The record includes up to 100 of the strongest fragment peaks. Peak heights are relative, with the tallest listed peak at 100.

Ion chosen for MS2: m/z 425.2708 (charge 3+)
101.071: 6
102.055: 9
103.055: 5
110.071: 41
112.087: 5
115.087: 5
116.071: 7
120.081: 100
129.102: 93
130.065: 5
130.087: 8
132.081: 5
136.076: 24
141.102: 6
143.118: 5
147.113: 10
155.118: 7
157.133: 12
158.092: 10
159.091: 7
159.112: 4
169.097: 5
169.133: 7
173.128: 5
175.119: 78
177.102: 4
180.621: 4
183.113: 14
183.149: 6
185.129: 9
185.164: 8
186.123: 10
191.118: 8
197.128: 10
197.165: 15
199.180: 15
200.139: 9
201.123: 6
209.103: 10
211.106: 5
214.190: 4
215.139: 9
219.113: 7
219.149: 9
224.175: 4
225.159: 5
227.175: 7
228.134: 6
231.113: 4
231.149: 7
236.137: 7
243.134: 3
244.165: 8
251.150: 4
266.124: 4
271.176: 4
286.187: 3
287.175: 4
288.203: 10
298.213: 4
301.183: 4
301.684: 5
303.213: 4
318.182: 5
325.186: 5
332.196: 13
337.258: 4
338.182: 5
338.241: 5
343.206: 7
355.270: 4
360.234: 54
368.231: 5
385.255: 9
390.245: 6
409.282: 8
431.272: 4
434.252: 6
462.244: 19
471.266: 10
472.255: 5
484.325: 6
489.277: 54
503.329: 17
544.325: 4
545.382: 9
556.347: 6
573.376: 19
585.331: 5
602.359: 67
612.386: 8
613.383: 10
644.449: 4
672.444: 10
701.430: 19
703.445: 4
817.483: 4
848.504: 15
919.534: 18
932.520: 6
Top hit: KIIAFVLEGKR
Assignment confidence: high
Modified residues: none
Formula: C60H104N16O14
Mass error: -1.0 ppm
Cleavages seen: 8 of 10
Protein match: Trans-Golgi network integral membrane protein 2 (TGOLN2, O43493)
Species: Homo sapiens
Labelled peaks:
mz,ion
120.081,immonium F
175.119,y1
602.359,y5
360.234,y3
489.277,y4
701.430,y6
573.376,b5
919.534,y8
848.504,y7
199.180,II-CO internal
332.196,IAF internal
157.133,IA-CO internal
186.123,GK internal
158.092,y1-NH3
672.444,b6
471.266,y4-H2O
215.139,LE-CO internal
545.382,a5
185.129,IA internal
102.055,immonium E
409.282,b4-NH3
191.118,AF-CO internal
169.133,b3-H2O^2
227.175,II internal
343.206,y3-NH3
236.137,y4-H2O^2
219.113,AF internal
556.347,b5-NH3
318.182,AFV internal
338.241,b3-NH3
225.159,b2-NH3
585.331,y5-NH3
301.684,y5^2
112.087,immonium R-NH3
472.255,y4-NH3
214.190,a2
224.175,b2-H2O
337.258,b3-H2O
180.621,y3^2
303.213,y2
644.449,a6
298.213,IIA internal
355.270,b3
286.187,y2-NH3
243.134,LE internal

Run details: This sample is of Homo sapiens origin. Sample conditions: material: primary fibroblasts; treatment: untreated control; extract: cytoplasmic fraction; method: LC-MS/MS data-dependent, Q Exactive, label-free. Peptides were generated by digestion with trypsin. The method of fragmentation was HCD.